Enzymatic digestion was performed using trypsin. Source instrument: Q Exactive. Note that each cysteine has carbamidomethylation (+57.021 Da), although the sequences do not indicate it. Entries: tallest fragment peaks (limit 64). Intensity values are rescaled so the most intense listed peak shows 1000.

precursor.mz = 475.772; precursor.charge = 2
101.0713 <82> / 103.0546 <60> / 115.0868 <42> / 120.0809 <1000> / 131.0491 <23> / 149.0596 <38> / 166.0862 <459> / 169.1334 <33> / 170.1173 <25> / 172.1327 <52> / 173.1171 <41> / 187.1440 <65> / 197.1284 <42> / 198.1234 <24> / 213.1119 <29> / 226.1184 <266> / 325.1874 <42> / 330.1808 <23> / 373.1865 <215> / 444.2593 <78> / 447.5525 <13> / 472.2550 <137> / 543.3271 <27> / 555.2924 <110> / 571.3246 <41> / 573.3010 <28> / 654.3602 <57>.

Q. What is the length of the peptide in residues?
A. 8 residues in total.

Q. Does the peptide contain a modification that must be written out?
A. None to report.

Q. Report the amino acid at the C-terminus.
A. It is phenylalanine (F).

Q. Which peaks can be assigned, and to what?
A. 101.0713 -> immonium Q, 120.0809 -> immonium F, 166.0862 -> y1, 169.1334 -> a2, 197.1284 -> b2, 198.1234 -> int PQ-CO, 226.1184 -> int PQ, 325.1874 -> b3, 373.1865 -> int PQF, 444.2593 -> a4, 472.2550 -> b4, 543.3271 -> a5, 571.3246 -> b5, 573.3010 -> int PQFVT, 654.3602 -> b6-H2O

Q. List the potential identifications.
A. VPQFVTLF
Est. probability: 0.99

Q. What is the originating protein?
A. Phycobiliprotein ApcE (apcE, P28035, Synechococcus sp.), residues 433 to 440.